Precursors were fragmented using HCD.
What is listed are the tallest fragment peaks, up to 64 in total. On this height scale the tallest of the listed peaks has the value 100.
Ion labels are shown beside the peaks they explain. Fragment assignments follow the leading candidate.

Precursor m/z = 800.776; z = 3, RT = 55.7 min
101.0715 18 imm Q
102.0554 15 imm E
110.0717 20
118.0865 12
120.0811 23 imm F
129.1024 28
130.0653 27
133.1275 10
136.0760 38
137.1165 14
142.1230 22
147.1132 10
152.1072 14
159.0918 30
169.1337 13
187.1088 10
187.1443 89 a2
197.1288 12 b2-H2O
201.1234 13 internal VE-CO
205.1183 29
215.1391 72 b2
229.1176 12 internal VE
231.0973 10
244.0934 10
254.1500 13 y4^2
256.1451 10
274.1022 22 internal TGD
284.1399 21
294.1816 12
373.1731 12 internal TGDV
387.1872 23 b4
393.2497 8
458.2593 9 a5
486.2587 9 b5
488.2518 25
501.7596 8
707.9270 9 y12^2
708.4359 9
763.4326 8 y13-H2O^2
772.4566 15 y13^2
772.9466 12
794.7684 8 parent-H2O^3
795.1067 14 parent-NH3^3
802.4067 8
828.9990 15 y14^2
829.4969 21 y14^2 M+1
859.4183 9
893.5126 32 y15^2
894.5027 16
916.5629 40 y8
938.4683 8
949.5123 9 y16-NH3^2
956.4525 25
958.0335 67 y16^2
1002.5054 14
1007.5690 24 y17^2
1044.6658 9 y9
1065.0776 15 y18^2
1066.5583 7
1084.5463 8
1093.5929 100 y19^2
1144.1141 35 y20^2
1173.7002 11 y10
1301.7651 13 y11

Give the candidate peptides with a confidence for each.
LTGDVEELEIQEKPALKVFKN, probability 0.99

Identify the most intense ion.
What appears at m/z 1093.5929 is y19^2, namely the last 19 residues (GDVEELEIQEKPALKVFKN), charge 2+.

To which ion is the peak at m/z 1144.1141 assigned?
Peak m/z 1144.1141 -> y20^2: the last 20 residues (TGDVEELEIQEKPALKVFKN), charge 2+.

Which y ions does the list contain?
y4, y8, y9, y10, y11, y12, y13, y14, y15, y16, y17, y18, y19 and y20.